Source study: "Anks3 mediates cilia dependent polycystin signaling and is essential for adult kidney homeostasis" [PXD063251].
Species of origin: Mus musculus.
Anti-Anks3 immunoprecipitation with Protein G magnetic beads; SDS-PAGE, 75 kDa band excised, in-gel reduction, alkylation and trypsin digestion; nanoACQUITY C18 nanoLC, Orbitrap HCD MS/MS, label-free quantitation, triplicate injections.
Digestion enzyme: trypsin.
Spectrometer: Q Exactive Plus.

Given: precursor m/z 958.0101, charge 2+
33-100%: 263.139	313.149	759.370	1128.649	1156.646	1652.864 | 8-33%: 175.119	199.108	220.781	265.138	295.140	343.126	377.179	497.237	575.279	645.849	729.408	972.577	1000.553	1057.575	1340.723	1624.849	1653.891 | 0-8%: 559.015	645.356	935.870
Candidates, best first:
1) TRNPFLTGLGVPSPTNPF (0.90)
PTMs: none; Chemical formula: C88H135N23O25; Calculated monoisotopic mass: 1913.9999 Da; Mass error: +3.0 ppm; Backbone bonds with an ion: 7 of 17; Protein match: Epsin-3 (Epn3, Q91W69); Location: 521-538; Species: Mus musculus; Termini: one end was not made by the enzyme; Order taken from the database: T1-L6, T7-L9, P12-S13, P14-T15, P17-F18
Fragment annotation: 1128.649: a11 | 1156.646: b11 | 263.139: y2 | 759.370: y7 | 1652.864: b16 | 313.149: PTN internal | 575.279: y5 | 497.237: PSPTN internal | 1340.723: b13 | 1057.575: b10 | 295.140: PTN-H2O internal | 1000.553: b9 | 377.179: y3 | 199.108: PT internal | 729.408: b6